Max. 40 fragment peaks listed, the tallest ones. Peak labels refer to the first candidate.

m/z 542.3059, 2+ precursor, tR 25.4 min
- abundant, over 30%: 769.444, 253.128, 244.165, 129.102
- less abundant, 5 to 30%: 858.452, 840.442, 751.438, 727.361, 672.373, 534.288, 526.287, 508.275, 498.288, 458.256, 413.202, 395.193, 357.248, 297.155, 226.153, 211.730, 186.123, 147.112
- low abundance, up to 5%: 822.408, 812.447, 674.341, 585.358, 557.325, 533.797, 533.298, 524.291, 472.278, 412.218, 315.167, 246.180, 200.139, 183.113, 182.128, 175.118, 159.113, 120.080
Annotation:
y1	147.112
y2	244.165
y3	357.248
y4	472.278
y5	585.358
y7	769.444
b3	315.167
b4	412.218
b7	727.361
b8	840.442
y1-H2O	129.102
y2-H2O	226.153
y7-H2O	751.438
b3-H2O	297.155
b4-NH3	395.193
a8	812.447
parent-H2O++	533.298
internal GK	186.123
internal PSLD	413.202
internal PSLDL	526.287
parent-H2O++ isotope	533.797
Proposed peptide: [+27.9949]-TGKPSLDLPK (moderate); T[+27.9949]GKPSLDLPK (very weak)

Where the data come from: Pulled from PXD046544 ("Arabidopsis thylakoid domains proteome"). The analysed material came from Arabidopsis thaliana. The sample: strain: Col-0; genotype: wild type; material: thylakoid grana fraction. Cleaved with trypsin. These are HCD spectra acquired on Q Exactive.